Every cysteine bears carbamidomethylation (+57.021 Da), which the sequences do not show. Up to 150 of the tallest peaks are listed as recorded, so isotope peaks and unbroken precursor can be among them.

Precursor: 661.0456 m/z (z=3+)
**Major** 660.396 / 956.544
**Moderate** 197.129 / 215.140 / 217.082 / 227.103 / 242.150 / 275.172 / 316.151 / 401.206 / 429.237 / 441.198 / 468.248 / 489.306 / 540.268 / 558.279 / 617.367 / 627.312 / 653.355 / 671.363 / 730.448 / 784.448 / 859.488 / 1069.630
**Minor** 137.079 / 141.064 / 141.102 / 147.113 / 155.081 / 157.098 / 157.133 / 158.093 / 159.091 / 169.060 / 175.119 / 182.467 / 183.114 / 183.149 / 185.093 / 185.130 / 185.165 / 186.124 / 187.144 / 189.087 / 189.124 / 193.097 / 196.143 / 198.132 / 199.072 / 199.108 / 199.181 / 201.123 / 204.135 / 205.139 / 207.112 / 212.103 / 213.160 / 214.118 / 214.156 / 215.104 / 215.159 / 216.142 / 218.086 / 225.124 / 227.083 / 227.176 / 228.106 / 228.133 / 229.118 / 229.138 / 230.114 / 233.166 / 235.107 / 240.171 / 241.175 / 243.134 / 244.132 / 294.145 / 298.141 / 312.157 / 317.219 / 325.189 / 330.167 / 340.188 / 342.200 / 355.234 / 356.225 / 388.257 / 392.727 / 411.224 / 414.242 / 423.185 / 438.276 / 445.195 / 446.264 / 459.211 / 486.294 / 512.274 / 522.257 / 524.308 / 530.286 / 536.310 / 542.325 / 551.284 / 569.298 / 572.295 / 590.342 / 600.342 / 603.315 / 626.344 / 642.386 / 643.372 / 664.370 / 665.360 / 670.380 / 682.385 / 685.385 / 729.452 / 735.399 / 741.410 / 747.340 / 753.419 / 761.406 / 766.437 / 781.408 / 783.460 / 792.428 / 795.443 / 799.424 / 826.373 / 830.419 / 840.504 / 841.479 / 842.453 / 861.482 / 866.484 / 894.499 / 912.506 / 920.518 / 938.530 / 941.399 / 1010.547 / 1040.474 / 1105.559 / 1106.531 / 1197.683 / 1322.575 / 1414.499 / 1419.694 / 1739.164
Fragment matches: 147.11 = y1 | 204.14 = y2 | 275.17 = y3 | 388.26 = y4 | 489.31 = y5 | 617.37 = y6 | 730.45 = y7 | 859.49 = y8 | 956.54 = y9 | 1069.63 = y10 | 1197.68 = y11 | 243.13 = b2 | 330.17 = b3 | 459.21 = b4 | 558.28 = b5 | 671.36 = b6 | 784.45 = b7 | 912.51 = b8 | 186.12 = y2-18 | 600.34 = y6-17 | 841.48 = y8-18 | 938.53 = y9-18 | 590.34 = y11-18^2+ | 225.12 = b2-18 | 312.16 = b3-18 | 441.20 = b4-18 | 540.27 = b5-18 | 653.36 = b6-18 | 766.44 = b7-18 | 894.50 = b8-18 | 215.14 = a2 | 530.29 = a5 | 643.37 = a6 | 157.13 = int IA-28 | 183.11 = int IS-18 | 185.13 = int IA | 185.17 = int VL-28 | 189.09 = int SE-28 | 199.07 = int SE-18 | 199.11 = int PE-28 | 199.18 = int LL-28 | 201.12 = int IS | 212.10 = int QT-18 | 213.16 = int VL | 214.16 = int LQ-28 | 217.08 = int SE | 227.10 = int PE | 227.18 = int LL | 229.12 = int EV | 230.11 = int QT | 242.15 = int LQ | 298.14 = int SEV-18 | 316.15 = int SEV | 340.19 = int LPE | 355.23 = int LLQ | 429.24 = int ISEV | 468.25 = int QLPE | 569.30 = int PELQT | 205.14 = y2 iso1 | 215.16 = int LQ-28 iso1 | 216.14 = a2 iso1 | 218.09 = int SE iso1 | 228.11 = int PE iso1
Top candidate: EISEVLLQLPELQTIAGK
Assignment confidence: high
Modifications: none; Chemical formula: C89H153N21O29; Monoisotopic mass: 1980.1143 Da; Error: +0.3 ppm; Intensity explained: 66%; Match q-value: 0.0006; Measured neutral mass: 1980.115 Da

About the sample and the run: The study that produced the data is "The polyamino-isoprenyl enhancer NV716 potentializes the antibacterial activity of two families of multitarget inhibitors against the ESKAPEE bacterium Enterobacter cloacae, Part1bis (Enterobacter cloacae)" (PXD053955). The sample analysed here came from Enterobacter cloacae. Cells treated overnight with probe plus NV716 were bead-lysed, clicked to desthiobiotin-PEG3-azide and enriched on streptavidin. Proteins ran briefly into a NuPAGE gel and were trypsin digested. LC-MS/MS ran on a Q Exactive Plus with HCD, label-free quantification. Conditions of this sample: strain: ATCC 23355; material: cell lysate; extract: streptavidin enrichment of click-labelled proteins. Proteins were cut into peptides with trypsin. Acquisition was done on Q Exactive Plus. Fragment peaks have been charge-reduced to 1+ wherever their charge could be determined.